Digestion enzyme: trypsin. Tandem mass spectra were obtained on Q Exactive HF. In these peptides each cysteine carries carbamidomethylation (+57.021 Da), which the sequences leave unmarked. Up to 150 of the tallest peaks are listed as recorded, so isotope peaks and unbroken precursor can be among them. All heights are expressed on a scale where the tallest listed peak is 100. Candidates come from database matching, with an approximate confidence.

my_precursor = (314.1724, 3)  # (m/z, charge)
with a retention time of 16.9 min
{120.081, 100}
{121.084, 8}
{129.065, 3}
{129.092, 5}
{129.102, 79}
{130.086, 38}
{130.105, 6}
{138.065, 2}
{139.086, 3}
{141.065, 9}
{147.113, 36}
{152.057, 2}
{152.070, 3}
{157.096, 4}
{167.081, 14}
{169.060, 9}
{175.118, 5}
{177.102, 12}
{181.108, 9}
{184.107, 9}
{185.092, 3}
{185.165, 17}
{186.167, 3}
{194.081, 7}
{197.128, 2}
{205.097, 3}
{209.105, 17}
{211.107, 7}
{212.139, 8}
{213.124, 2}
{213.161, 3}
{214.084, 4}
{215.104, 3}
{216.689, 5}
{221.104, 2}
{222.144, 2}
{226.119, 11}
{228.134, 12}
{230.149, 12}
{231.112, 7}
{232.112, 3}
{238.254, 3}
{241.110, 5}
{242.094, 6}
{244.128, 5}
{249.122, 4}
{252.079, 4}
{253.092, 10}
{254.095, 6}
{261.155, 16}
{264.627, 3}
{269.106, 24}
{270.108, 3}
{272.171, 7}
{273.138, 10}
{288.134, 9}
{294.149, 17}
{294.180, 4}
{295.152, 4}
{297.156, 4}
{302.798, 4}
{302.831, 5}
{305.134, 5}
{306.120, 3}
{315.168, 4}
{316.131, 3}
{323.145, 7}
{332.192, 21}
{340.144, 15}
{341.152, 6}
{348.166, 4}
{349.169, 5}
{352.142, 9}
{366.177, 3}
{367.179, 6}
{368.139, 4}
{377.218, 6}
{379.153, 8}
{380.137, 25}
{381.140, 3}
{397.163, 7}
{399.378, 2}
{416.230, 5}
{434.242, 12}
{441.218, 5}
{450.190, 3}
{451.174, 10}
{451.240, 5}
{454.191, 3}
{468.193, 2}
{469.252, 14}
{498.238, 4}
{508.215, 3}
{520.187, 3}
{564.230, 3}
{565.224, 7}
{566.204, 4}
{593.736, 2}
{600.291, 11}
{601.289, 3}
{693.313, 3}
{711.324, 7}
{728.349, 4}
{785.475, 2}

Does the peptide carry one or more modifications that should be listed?
Nope.

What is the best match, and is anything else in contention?
IVQMHANK
Conf.: firm, 99%

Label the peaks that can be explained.
  129.102 y1-H2O
  130.086 y1-NH3
  147.113 y1
  332.192 y3
  185.165 a2
  261.155 y2
  469.252 y4
  600.291 y5
  711.324 y6-NH3
  130.105 y1-H2O iso1
  244.128 y2-NH3
  451.240 y4-H2O
  728.349 y6
  601.289 y5 iso1
  213.161 b2
  186.167 a2 iso1